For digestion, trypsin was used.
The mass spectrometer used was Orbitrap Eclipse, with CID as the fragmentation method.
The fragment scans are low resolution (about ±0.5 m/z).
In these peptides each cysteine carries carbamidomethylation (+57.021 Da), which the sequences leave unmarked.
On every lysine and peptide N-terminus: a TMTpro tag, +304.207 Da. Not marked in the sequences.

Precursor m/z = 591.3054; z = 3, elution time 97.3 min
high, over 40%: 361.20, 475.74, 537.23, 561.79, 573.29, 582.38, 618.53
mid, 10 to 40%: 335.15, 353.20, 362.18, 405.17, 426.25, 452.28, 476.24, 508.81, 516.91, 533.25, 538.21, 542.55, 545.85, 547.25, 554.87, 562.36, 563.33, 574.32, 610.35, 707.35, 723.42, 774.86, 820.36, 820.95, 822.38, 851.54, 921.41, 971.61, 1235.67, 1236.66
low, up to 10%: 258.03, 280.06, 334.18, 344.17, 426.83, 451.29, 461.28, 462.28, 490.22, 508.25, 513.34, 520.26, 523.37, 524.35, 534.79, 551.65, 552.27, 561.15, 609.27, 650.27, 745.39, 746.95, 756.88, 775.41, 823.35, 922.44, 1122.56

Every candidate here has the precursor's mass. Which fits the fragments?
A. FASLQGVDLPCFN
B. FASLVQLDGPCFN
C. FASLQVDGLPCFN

The answer is FASLQVDGLPCFN, option C. Per candidate, the matched b and y ions number 11 for A, 8 for B and 13 for C.

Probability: 99%
Fragment matches: 280.06 [y_2]; 537.23 [y_4]; 650.27 [y_5]; 707.35 [y_6]; 822.38 [y_7]; 921.41 [y_8]; 452.28 [b_1]; 523.37 [b_2]; 610.35 [b_3]; 723.42 [b_4]; 851.54 [b_5]; 426.25 [b_5++]; 475.74 [b_6++]; 533.25 [b_7++]; 1122.56 [b_8]; 561.79 [b_8++]; 1235.67 [b_9]; 618.53 [b_9++]; 746.95 [b_11++]; 820.36 [b_12++]; 520.26 [y_4-NH3]; 524.35 [b_7-H2O++]; 582.38 [a_3]; 538.21 [y_4 iso1]; 823.35 [y_7 iso1]; 922.44 [y_8 iso1]; 1236.66 [b_9 iso1]